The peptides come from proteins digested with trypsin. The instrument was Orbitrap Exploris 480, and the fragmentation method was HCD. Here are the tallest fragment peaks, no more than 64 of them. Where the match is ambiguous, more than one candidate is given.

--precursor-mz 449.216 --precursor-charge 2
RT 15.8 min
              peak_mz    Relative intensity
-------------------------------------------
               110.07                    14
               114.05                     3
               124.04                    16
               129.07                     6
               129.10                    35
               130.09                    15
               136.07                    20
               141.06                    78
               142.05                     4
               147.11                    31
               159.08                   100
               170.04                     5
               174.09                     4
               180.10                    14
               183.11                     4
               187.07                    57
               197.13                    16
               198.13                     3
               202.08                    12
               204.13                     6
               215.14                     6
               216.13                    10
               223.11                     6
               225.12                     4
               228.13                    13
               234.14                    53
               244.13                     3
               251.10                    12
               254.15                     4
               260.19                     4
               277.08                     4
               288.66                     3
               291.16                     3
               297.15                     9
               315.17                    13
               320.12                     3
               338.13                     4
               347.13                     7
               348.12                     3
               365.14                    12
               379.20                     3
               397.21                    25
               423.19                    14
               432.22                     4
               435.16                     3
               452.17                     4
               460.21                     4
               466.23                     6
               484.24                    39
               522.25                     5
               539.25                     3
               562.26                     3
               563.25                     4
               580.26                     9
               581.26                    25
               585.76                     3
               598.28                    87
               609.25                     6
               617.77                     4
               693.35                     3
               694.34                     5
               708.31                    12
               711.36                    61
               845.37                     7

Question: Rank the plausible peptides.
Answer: GEINSYSK
Assignment confidence: 99%

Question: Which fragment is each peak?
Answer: a2 at 159.08, y5 at 598.28, y6 at 711.36, b2 at 187.07, y2 at 234.14, y4 at 484.24, y1-H2O at 129.10, y1 at 147.11, y3 at 397.21, y5-NH3 at 581.26, imm Y at 136.07, y1-NH3 at 130.09, internal-INS at 315.17, internal-IN at 228.13, internal-NSY at 365.14, internal-SY at 251.10, internal-NS at 202.08, y2-H2O at 216.13, internal-INS-H2O at 297.15, y5-H2O at 580.26, internal-NSY-H2O at 347.13, y4-H2O at 466.23, internal-SY-CO at 223.11, y6-NH3 at 694.34, internal-NSYS at 452.17, internal-SYS at 338.13, internal-NS-CO at 174.09, internal-SYS-H2O at 320.12, y6-H2O at 693.35, y3-H2O at 379.20
Another precursor seems to contribute: LM(+15.99)ELHGEGSSSGK (3+), giving y2 at 204.13, y3 at 291.16, y6 at 522.25, y8 at 708.31, y9 at 845.37